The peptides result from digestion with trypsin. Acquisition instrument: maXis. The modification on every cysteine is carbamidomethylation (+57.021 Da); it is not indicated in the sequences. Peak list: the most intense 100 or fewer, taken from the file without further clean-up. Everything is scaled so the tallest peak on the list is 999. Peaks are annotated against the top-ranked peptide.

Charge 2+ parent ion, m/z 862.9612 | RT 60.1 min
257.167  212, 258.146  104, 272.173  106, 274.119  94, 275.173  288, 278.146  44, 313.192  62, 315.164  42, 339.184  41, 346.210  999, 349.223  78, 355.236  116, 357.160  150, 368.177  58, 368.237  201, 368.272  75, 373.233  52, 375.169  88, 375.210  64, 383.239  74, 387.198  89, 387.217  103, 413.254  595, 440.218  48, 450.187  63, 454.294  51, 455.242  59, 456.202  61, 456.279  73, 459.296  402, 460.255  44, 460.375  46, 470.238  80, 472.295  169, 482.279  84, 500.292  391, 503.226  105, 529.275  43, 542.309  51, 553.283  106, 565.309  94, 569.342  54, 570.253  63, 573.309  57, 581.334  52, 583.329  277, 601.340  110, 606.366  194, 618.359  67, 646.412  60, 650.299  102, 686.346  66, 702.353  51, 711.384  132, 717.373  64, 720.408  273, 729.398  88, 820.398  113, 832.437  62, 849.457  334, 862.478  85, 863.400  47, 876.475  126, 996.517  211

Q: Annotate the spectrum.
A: 275.173 [y2] | 346.210 [y3] | 459.296 [y4] | 606.366 [y5] | 720.408 [y6] | 849.457 [y7] | 996.517 [y8] | 413.254 [b3] | 500.292 [b4] | 601.340 [b5] | 729.398 [b6] | 876.475 [b7] | 258.146 [y2-NH3] | 832.437 [y7-NH3] | 482.279 [b4-H2O] | 583.329 [b5-H2O] | 711.384 [b6-H2O] | 472.295 [a4] | 274.119 [internal-WS] | 313.192 [internal-LAQ] | 357.160 [internal-WST-H2O] | 375.169 [internal-WST] | 503.226 [internal-WSTQ]

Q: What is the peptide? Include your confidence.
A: LIWSTQFENFLAQK (confident, 99%)

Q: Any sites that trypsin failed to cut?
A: It has none.

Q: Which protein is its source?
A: 2-oxoglutarate dehydrogenase, mitochondrial (LOC123426549, A0A8I6X6X4), residues 237 to 250; it is shared, with other genes numbering 1.